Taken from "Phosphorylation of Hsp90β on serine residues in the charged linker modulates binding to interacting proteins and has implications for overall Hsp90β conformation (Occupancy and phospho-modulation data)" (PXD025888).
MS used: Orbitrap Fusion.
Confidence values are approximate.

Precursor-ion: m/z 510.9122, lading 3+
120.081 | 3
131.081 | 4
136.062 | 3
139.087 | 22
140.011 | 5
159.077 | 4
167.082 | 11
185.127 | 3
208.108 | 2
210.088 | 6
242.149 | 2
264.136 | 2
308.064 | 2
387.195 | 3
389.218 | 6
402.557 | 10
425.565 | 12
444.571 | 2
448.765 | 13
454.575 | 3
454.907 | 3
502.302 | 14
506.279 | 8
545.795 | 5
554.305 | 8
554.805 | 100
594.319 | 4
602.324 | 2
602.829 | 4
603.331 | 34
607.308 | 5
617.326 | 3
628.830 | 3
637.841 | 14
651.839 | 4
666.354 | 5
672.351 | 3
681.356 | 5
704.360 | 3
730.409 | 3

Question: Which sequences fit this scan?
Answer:
1) ASS[+79.9663]PPDR[+10.0083]IDIFGR[+10.0083] [very high]

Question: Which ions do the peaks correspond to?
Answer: F immonium 120.081; a2+ 131.081; b2+ 159.077; y1+ 185.127; y2+ 242.149; b3-H2O+ 308.064; y3+ 389.218; y10+++ 402.557; y7++ 448.765; y4+ 502.302; y8++ 506.279; y9-H2O++ 545.795; y9++ 554.805; y10++ 603.331; internal PDR[+10.0083]ID 607.308; y5+ 617.326; y11-H3PO4++ 637.841; y12-H3PO4++ 681.356; internal PPDR[+10.0083]ID 704.360; y6+ 730.409